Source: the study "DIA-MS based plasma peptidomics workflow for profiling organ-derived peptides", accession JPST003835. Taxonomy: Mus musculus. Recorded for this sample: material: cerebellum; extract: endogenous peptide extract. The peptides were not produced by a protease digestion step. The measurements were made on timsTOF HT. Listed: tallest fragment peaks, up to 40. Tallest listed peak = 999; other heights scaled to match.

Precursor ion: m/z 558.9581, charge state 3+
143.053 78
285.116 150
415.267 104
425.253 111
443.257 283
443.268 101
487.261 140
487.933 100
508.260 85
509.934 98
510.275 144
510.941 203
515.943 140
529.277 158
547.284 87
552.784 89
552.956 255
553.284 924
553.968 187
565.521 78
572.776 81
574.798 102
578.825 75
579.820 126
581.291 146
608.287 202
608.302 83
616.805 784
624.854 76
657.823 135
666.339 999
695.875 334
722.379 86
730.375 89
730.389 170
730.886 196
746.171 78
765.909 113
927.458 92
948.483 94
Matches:
  GSAKVAFSAIRSTNHE, 90%
Error: +2.3 ppm
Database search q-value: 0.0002
From protein: Cerebellin-1 (Cbln1, Q9R171)
Protein positions: 58-73
Species: Mus musculus
Residues whose order the peaks leave open: G1-S2, F7-S8, A9-N14, H15-E16
Marked peaks:
m/z 285.116: y(2)
m/z 415.267: a(5)
m/z 425.253: b(5)-H2O
m/z 443.257: b(5)
m/z 487.261: y(13)^3
m/z 510.941: y(14)^3
m/z 552.956: prec-H2O^3
m/z 553.284: prec-NH3^3
m/z 572.776: y(10)-NH3^2
m/z 579.820: b(12)-NH3^2
m/z 581.291: y(10)^2
m/z 608.287: y(11)-NH3^2
m/z 616.805: y(11)^2
m/z 657.823: y(12)-NH3^2
m/z 666.339: y(12)^2
m/z 695.875: b(14)^2
m/z 730.389: y(13)^2
m/z 730.886: y(13)^2+i
m/z 765.909: y(14)^2
m/z 927.458: y(8)